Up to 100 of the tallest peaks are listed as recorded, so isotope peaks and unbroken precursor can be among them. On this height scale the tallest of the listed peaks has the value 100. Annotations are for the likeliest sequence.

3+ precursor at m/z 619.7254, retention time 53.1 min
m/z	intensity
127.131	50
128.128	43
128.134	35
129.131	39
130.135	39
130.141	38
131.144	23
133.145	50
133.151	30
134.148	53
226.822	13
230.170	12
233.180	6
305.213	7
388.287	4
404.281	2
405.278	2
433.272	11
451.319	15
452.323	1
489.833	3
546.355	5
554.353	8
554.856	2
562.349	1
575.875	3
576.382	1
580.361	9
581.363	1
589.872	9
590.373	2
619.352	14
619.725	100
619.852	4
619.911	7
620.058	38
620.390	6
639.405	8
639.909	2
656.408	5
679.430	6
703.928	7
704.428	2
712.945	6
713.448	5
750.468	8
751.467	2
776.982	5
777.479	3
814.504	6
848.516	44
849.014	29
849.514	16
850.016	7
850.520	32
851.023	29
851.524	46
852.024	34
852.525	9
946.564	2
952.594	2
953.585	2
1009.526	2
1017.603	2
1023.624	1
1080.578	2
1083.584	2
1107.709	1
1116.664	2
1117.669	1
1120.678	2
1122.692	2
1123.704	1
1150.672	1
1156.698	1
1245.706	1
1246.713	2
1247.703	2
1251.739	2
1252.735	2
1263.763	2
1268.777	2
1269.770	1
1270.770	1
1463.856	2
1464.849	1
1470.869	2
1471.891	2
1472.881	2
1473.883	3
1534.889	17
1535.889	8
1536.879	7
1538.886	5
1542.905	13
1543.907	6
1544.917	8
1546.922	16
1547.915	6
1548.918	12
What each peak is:
m/z 451.319: y1
m/z 580.361: y2
m/z 679.430: y3
m/z 750.468: y4
m/z 656.408: y6++
m/z 712.945: y7++
m/z 433.272: b1
m/z 546.355: b2
m/z 489.833: b3++
m/z 1107.709: b4
m/z 554.353: b4++
m/z 589.872: b5++
m/z 639.405: b6++
m/z 703.928: b7++
m/z 562.349: y2-H2O
m/z 405.278: a1
m/z 619.725: precursor+++
m/z 305.213: cleaved tag
m/z 127.131: tag reporter
m/z 128.128: tag reporter
m/z 128.134: tag reporter
m/z 129.131: tag reporter
m/z 130.135: tag reporter
m/z 130.141: tag reporter
m/z 131.144: tag reporter
m/z 133.145: tag reporter
m/z 133.151: tag reporter
m/z 134.148: tag reporter
m/z 452.323: y1 isotope
m/z 554.856: b4++ isotope
m/z 581.363: y2 isotope
m/z 590.373: b5++ isotope
m/z 620.058: precursor+++ isotope
m/z 620.390: precursor+++ 2nd isotope
m/z 639.909: b6++ isotope
m/z 704.428: b7++ isotope
m/z 713.448: y7++ isotope
m/z 751.467: y4 isotope
Possible sequences:
#1 (tmtpro)-QLK(tmtpro)EAVEK(tmtpro): very strong, 99%
Monoisotopic mass: 1856.1553 Da
Mass error: -0.5 ppm
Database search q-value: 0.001
Taxon: Bdellovibrio bacteriovorus
Precursor neutral mass: 1856.154 Da
Order taken from the database: none

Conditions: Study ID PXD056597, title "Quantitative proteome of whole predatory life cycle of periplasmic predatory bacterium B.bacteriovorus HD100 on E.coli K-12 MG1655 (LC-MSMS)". The sample material stems from Bdellovibrio bacteriovorus HD100. The sample: strain: HD100 and K-12 MG1655; material: cell pellet; genotype: wild type; medium: Ca/HEPES buffer. The peptides result from digestion with trypsin. Instrument of acquisition: Orbitrap Fusion Lumos.